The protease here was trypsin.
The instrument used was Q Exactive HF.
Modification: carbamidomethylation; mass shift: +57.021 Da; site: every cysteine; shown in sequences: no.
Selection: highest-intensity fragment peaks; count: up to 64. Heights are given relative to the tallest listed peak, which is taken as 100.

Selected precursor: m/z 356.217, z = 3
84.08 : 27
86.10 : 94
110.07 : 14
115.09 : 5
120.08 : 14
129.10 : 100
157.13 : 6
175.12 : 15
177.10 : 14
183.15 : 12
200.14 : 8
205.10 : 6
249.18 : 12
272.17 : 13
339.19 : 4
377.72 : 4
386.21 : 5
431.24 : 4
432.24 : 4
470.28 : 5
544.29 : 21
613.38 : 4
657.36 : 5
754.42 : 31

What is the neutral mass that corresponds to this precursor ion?
Subtract 1.00728 from the m/z and multiply the result by 3: 1065.629 Da.

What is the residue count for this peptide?
Length: 10 residues.

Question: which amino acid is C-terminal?
The residue is arginine (R).

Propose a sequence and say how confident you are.
LAKPLGTNPR
Confidence in the match: 0.99

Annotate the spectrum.
Imm-K-NH3 (84.08) | Imm-L/I (86.10) | a2 (157.13) | y1 (175.12) | internal AK (200.14) | y2 (272.17) | y7++ (377.72) | y3 (386.21) | y5 (544.29) | y6 (657.36) | y7 (754.42)

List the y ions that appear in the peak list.
y1, y2, y3, y5, y6 and y7.